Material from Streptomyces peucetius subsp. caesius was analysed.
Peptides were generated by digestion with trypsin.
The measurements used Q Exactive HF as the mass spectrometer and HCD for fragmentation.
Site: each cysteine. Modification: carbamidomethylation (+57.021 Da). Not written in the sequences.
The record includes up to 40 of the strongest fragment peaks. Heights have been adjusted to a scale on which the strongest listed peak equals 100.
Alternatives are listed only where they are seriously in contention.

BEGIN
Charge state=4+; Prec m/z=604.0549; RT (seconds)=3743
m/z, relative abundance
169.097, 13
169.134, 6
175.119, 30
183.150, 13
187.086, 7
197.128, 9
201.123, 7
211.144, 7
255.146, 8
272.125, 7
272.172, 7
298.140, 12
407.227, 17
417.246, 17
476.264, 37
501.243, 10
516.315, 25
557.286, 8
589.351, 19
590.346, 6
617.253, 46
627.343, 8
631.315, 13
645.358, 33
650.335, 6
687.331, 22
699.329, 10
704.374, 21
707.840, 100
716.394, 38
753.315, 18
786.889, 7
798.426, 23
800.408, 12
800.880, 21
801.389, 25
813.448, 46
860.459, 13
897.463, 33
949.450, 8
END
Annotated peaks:
175.119	y1
417.246	y3
516.315	y4
645.358	y5
716.394	y6
813.448	y7
407.227	y7^2+
617.253	b5
557.286	b9^2+
707.840	b11^2+
800.880	b12^2+
949.450	b15^2+
627.343	y5-H2O
699.329	b11-NH3^2+
169.097	PA internal
298.140	PAE internal
801.389	b12^2+ M+1
Sequence: RSEEDIRINWDWPAEVLER, 98%
Modified residues: none; Formula: C106H161N31O34; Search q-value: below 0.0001; Order taken from the database: R1-D5, I6-N9, W10-D11, L17-E18
Likely co-fragmented peptide: LLEQM[Oxidation]PAIPLWYYR (3+), giving y3 501.243, b5 631.315, y4 687.331, y5 800.408, y6 897.463